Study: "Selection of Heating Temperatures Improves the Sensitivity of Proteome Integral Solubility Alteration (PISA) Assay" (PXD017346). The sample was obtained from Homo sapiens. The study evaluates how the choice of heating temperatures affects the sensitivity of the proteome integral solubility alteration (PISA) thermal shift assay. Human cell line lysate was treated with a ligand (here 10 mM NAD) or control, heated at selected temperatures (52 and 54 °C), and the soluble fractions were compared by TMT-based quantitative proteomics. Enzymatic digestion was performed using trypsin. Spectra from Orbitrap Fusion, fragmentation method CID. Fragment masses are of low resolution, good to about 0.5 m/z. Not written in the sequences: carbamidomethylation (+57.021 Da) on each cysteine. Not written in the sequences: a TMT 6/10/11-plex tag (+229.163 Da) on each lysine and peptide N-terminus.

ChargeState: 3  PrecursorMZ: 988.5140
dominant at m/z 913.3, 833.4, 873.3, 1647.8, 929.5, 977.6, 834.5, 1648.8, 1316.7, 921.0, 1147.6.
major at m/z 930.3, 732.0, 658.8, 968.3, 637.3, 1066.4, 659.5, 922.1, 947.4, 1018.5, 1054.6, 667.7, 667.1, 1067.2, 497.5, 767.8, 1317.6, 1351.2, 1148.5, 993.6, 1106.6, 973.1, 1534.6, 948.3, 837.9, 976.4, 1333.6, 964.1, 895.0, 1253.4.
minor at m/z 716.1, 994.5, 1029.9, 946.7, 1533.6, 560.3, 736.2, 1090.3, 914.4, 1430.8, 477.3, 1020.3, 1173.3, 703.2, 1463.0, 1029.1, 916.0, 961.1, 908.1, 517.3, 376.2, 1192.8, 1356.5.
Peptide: CLSIMLAEWEANPLICPVCTK
Estimated probability: 99%
Modifications: only the fixed ones; Elemental formula: C125[13C]8H217N29[15N]2O36S4; Calculated mass: 2962.5194 Da; Precursor mass error: +0.2 ppm; Bond coverage: 15 of 20; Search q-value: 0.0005; Source protein: RPA-interacting protein (RPAIN, Q86UA6); Measured neutral mass: 2962.520 Da; Order not shown by the fragments: C1-I4, M5-L6, P17-V18
Marked peaks:
m/z 376.2: y1
m/z 477.3: y2
m/z 497.5: y6++
m/z 637.3: y3
m/z 658.8: y9++
m/z 703.2: b4
m/z 716.1: y10++
m/z 732.0: b10++
m/z 767.8: b11++
m/z 833.4: y5
m/z 873.3: b13++
m/z 929.5: b14++ or b6-H2O
m/z 947.4: b6
m/z 948.3: b6 13C
m/z 993.6: y6
m/z 994.5: y6 13C
m/z 1018.5: b7
m/z 1066.4: b16++
m/z 1106.6: y7
m/z 1147.6: b8
m/z 1148.5: b8 13C
m/z 1316.7: y9
m/z 1317.6: y9 13C
m/z 1333.6: b9
m/z 1430.8: y10
m/z 1533.6: b11
m/z 1534.6: b11 13C
m/z 1647.8: b12
m/z 1648.8: b12 13C